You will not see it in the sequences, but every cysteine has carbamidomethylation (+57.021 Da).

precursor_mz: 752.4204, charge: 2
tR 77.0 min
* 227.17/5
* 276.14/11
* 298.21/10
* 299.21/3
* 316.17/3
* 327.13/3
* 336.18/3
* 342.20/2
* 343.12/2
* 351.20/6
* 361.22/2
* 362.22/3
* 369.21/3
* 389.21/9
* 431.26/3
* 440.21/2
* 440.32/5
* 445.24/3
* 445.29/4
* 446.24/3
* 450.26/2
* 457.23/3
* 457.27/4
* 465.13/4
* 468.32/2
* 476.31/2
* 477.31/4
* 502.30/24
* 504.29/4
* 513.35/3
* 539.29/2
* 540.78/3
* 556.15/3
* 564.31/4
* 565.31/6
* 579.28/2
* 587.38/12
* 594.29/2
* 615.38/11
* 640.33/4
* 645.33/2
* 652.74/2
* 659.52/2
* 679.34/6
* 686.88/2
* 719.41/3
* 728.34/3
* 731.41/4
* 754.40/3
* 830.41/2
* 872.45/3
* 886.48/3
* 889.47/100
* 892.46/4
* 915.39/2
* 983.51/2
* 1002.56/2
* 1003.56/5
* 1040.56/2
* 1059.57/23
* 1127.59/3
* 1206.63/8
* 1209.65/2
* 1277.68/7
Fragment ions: 227.17: b2, 298.21: b3, 351.20: y3, 440.21: int(PLDN), 445.24: y8++, 502.30: b5, 564.31: y5, 587.38: a6, 615.38: b6, 679.34: y6, 686.88: y13-H2O++, 872.45: y8-NH3, 889.47: y8, 1002.56: y9, 1059.57: y10, 1206.63: y11, 1277.68: y12
Likeliest peptide: LLAFGIPLDNVGFK
Chance of being right: 99%
Mods: none | Molecular formula: C73H114N16O18 | Precursor mass error: -15.6 ppm | Explained intensity: 60% | Order not shown by the fragments: P7-L8, N10-V11, G12-K14

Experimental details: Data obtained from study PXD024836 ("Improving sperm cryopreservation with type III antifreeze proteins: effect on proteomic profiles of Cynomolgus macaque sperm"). Experimental condition: organism: Macaca fascicularis; material: sperm. Digestion: trypsin. Instrument: timsTOF Pro.